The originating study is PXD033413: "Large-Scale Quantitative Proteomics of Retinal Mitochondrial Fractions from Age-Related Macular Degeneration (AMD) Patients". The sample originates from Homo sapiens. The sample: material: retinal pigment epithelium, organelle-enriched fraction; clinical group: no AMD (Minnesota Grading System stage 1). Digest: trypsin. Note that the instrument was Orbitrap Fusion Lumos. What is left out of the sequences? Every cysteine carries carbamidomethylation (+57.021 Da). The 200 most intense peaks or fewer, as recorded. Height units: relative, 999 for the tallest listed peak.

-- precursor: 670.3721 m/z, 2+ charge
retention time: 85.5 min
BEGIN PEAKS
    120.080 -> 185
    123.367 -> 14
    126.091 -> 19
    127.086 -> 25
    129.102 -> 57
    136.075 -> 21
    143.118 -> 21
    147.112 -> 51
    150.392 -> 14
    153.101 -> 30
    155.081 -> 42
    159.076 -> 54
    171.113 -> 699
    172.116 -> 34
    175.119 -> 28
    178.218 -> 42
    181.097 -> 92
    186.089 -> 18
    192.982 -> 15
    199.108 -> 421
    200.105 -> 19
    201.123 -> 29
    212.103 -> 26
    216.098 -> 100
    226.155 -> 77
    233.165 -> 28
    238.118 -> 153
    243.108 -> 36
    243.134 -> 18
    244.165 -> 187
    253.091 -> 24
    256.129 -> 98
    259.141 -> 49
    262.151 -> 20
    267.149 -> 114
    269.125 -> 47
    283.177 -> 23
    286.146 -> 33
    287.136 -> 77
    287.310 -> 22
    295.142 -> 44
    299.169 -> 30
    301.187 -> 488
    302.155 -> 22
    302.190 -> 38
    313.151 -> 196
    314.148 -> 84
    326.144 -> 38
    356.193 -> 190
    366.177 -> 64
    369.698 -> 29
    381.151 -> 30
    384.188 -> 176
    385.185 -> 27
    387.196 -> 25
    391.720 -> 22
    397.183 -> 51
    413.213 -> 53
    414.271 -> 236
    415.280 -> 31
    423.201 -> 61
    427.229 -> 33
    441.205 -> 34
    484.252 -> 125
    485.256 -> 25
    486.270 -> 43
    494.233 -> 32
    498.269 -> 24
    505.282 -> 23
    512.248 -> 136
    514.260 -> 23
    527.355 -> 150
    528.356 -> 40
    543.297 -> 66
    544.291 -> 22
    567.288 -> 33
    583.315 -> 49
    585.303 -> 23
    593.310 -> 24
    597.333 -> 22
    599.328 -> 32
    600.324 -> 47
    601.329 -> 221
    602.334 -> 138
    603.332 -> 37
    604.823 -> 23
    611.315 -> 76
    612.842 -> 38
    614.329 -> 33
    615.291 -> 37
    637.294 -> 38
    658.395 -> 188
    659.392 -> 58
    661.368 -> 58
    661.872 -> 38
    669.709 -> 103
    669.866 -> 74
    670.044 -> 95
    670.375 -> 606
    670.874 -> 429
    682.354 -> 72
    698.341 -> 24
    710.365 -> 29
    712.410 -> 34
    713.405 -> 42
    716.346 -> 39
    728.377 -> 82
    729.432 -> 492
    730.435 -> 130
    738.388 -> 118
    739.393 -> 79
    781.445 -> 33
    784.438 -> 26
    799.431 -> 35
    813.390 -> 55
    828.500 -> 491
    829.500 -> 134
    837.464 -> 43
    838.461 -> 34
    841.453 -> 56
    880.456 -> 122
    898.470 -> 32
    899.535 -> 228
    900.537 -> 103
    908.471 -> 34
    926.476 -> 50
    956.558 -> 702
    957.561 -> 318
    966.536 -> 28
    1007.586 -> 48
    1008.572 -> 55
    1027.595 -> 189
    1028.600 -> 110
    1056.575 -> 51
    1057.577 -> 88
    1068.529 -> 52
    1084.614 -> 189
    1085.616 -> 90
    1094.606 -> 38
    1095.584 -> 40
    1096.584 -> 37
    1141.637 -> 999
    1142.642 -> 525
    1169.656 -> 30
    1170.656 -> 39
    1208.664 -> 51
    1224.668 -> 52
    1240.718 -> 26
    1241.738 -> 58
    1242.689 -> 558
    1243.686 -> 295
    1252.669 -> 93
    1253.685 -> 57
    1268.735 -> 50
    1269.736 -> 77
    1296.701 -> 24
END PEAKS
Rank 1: PTGGAGAVAMLIGPK
Confidence: 0.99
Calculated monoisotopic mass: 1338.7330 Da | Precursor error: -2.5 ppm | Matched intensity: 74% | Cleavages seen: 14 of 14 | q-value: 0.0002 | Taxon: Homo sapiens | Neutral mass: 1338.730 Da | Order taken from the database: none
Fragment annotation: 127.086 int(GP-CO) | 129.102 y1-H2O+ | 147.112 y1+ | 155.081 int(GP) | 159.076 int(TG) | 171.113 a2+ | 172.116 a2+ M+1 | 181.097 b2-H2O+ | 186.089 int(GGA) | 199.108 b2+ | 216.098 int(TGG) | 226.155 y2-H2O+ | 238.118 b3-H2O+ | 243.108 int(GGAG) | 244.165 y2+ | 256.129 b3+ | 283.177 y3-H2O+ | 287.136 int(TGGA) | 295.142 b4-H2O+ | 299.169 int(AGAV) | 301.187 y3+ | 302.155 int(VAM) | 302.190 y3+ M+1 | 313.151 b4+ | 356.193 a5+ | 366.177 b5-H2O+ | 384.188 b5+ | 413.213 a6+ | 414.271 y4+ | 423.201 b6-H2O+ | 441.205 b6+ | 484.252 a7+ | 485.256 a7+ M+1 | 494.233 b7-H2O+ | 512.248 b7+ | 527.355 y5+ | 528.356 y5+ M+1 | 583.315 a8+ | 611.315 b8+ | 612.842 y14-H2O++ | 658.395 y6+ | 661.368 precursor-H2O++ | 661.872 precursor-H2O++ M+1 | 670.375 precursor++ | 670.874 precursor++ M+1 | 682.354 b9+ | 712.410 y7-NH3+ | 729.432 y7+ | 730.435 y7+ M+1 | 813.390 b10+ | 828.500 y8+ | 829.500 y8+ M+1 | 899.535 y9+ | 900.537 y9+ M+1 | 908.471 b11-H2O+ | 926.476 b11+ | 956.558 y10+ | 957.561 y10+ M+1 | 1027.595 y11+ | 1028.600 y11+ M+1 | 1084.614 y12+ | 1085.616 y12+ M+1 | 1141.637 y13+ | 1142.642 y13+ M+1 | 1224.668 y14-H2O+ | 1242.689 y14+ | 1243.686 y14+ M+1